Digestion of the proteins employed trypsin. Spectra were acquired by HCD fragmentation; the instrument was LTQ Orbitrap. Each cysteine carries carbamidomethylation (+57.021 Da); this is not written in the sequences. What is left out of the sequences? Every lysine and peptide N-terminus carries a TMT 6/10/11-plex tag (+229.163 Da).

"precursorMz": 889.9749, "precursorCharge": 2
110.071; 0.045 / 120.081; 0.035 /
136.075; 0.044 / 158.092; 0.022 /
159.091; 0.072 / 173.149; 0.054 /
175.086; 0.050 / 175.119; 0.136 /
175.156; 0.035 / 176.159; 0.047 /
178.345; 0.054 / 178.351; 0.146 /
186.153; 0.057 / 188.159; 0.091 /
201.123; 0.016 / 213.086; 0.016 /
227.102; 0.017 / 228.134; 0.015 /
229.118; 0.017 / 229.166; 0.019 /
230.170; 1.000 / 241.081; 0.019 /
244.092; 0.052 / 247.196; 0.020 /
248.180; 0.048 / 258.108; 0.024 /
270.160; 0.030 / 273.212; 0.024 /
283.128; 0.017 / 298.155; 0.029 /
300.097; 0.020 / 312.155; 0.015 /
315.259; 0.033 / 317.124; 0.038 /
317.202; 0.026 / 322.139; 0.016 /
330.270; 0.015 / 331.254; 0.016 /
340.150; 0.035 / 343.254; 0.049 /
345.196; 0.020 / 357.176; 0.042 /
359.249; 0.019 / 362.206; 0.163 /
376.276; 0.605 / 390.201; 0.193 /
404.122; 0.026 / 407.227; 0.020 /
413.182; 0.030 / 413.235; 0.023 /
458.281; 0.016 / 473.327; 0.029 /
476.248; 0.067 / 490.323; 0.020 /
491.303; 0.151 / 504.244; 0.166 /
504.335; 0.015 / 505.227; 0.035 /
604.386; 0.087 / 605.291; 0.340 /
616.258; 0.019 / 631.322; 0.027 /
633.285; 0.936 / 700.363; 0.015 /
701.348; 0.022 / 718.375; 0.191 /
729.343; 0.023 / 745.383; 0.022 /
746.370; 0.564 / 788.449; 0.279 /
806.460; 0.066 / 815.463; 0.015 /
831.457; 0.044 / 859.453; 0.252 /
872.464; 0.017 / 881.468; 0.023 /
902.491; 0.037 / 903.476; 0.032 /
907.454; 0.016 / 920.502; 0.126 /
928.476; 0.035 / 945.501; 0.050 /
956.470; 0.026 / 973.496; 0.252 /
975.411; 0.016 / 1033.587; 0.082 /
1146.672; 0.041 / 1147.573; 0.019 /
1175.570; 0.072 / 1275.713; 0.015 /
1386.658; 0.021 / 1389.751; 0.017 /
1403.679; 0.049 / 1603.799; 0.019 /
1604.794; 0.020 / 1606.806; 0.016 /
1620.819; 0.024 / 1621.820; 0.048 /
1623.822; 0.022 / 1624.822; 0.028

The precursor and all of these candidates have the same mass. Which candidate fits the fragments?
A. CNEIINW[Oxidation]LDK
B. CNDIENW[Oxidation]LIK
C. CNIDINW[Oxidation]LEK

CNEIINW[Oxidation]LDK (A). b and y ions matched: 17 for A, 6 for B and 6 for C.

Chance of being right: 0.90
Assignments: 376.276: y1 +K | 491.303: y2 +D | 604.386: y3 +L | 806.460: y4 +W[Oxidation] | 920.502: y5 +N | 1033.587: y6 +I | 1146.672: y7 +I | 1275.713: y8 +E | 1389.751: y9 +N | 390.201: b1 +C | 504.244: b2 +N | 633.285: b3 +E | 746.370: b4 +I | 859.453: b5 +I | 973.496: b6 +N | 1175.570: b7 +W[Oxidation] | 1403.679: b9 +LD | 359.249: y1-NH3 | 788.449: y4-H2O | 902.491: y5-H2O | 903.476: y5-NH3 | 616.258: b3-NH3 | 729.343: b4-NH3 | 956.470: b6-NH3 | 1386.658: b9-NH3 | 362.206: a1 | 476.248: a2 | 605.291: a3 | 718.375: a4 | 831.457: a5 | 945.501: a6 | 1147.573: a7 | 881.468: prec-NH3²⁺ | 201.123: internal LD-CO | 228.134: internal IN | 229.118: internal LD | 244.092: internal NE | 317.124: internal NW[Oxidation] | 357.176: internal NEI | 159.091: W immonium | 230.170: whole tag